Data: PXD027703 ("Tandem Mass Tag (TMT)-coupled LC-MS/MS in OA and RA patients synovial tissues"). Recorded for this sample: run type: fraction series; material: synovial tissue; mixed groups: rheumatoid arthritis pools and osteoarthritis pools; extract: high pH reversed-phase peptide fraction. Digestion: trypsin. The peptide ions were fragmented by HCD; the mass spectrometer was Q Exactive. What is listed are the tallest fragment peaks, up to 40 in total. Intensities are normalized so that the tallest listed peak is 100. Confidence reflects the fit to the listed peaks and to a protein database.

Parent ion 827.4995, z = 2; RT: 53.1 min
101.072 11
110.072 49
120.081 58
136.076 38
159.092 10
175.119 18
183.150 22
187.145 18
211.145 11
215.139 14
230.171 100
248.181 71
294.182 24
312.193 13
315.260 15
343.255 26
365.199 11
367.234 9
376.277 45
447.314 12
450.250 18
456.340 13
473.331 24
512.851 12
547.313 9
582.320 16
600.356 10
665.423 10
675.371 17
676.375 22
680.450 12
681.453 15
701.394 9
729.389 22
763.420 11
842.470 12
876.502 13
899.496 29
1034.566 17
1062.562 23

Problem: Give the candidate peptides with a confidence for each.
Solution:
- (tmt)-IQEYIIAFAK(tmt) (confidence 90%)

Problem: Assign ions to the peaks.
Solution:
| m/z | ion |
|---|---|
| 101.072 | Q immonium |
| 120.081 | F immonium |
| 136.076 | Y immonium |
| 230.171 | tag ion |
| 315.260 | a_1 |
| 343.255 | b_1 |
| 376.277 | y_1 |
| 447.314 | y_2 |
| 600.356 | b_3 |
| 665.423 | y_4 |
| 763.420 | b_4 |
| 876.502 | b_5 |

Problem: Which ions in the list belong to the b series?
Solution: b1, b3, b4 and b5.

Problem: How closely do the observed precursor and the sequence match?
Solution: The error is -3.8 ppm, given a calculated m/z of 827.5026.

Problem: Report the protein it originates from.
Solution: Flavin-containing monooxygenase 3 (FMO3, P31513), residues 87 to 96.

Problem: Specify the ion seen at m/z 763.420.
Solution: At m/z 763.420: b_4, corresponding to the first 4 residues (IQEY), charge 1+.